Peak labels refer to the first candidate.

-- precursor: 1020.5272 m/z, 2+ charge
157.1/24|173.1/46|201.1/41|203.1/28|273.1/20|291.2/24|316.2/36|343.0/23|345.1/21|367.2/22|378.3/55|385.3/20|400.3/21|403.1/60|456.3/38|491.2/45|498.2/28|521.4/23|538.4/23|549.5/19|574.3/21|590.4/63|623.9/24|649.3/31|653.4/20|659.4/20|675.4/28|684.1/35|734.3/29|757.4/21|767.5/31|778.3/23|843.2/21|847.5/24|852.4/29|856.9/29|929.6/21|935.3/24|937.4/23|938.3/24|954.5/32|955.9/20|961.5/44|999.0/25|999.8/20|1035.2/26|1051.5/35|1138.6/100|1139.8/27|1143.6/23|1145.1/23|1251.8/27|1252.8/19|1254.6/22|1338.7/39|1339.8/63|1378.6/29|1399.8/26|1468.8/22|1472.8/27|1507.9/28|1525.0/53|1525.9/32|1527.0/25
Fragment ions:
291.2  y3
378.3  y4
491.2  y5
590.4  y6
852.4  y8
1138.6  y11
1251.8  y12
1338.7  y13
1525.0  y15
201.1  b2
403.1  b4
273.1  y3-H2O
385.3  b4-H2O
498.2  b5-H2O
173.1  a2
1139.8  y11 isotope
1252.8  y12 isotope
1525.9  y15 isotope
Shortlist:
#1 TVSDIGESLGQTYVVLSSGK - very high
Modifications: none | Formula: C88H146N22O33 | Monoisotopic mass: 2039.0423 Da | Mass error: -1.2 ppm | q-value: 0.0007 | From protein: Nucleic acid binding OB-fold tRNA/helicase-type (Ccel_3023, B8I8Y3) | Residues: 94-113 | Organism: Ruminiclostridium cellulolyticum | Specificity: one end was not made by the enzyme

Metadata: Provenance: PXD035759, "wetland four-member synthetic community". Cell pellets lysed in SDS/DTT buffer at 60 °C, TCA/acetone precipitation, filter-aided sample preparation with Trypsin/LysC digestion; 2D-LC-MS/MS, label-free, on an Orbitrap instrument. The sample: organism: Ruminiclostridium cellulolyticum + Desulfovibrio vulgaris + Methanospirillum hungatei + Methanosaeta concilii; strain: H10 + Hildenborough + JF-1 + GP6; material: cells (quad-culture cell pellet); medium: modified VM medium with 10 g/L cellulose. Digest: trypsin. Measured on LTQ Orbitrap Elite (HCD). Low-resolution MS/MS; allow 0.5 m/z on fragment masses.